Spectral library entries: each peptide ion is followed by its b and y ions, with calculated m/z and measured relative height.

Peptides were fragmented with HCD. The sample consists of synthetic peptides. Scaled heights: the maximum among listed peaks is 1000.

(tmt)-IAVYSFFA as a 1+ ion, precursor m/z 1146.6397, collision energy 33
```text
237.1234 [40] "y2"
343.2543 [560] "b1"
414.2914 [1000] "b2"
513.3598 [860] "b3"
676.4232 [380] "b4"
763.4551 [270] "b5"
910.5236 [60] "b6"
```

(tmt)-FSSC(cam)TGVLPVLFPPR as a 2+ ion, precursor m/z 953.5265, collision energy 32
```text
175.1190 [160] "y1"
272.1717 [60] "y2"
369.2245 [810] "y3"
377.2386 [650] "b1"
464.2707 [350] "b2"
516.2929 [210] "y4"
551.3027 [200] "b3"
629.3770 [120] "y5"
711.3333 [180] "b4"
728.4454 [30] "y6"
765.4109 [20] "y14++"
812.3810 [210] "b5"
825.4981 [620] "y7"
869.4025 [220] "b6"
938.5822 [380] "y8"
968.4709 [660] "b7"
1037.6506 [90] "y9"
1081.5549 [1000] "b8"
1094.6721 [320] "y10"
1178.6077 [40] "b9"
1195.7197 [260] "y11"
1277.6761 [210] "b10"
1355.7504 [220] "y12"
1390.7601 [260] "b11"
1442.7825 [300] "y13"
1529.8145 [620] "y14"
1537.8286 [390] "b12"
```

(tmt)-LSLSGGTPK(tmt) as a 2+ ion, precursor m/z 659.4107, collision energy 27
```text
343.2543 [920] "b1"
376.2757 [130] "y1"
430.2863 [380] "b2"
473.3285 [1000] "y2"
543.3704 [510] "b3"
574.3762 [80] "y3"
630.4024 [280] "b4"
631.3976 [240] "y4"
687.4238 [120] "b5"
688.4191 [360] "y5"
744.4453 [70] "b6"
775.4511 [360] "y6"
845.4930 [330] "b7"
975.5672 [330] "y8"
```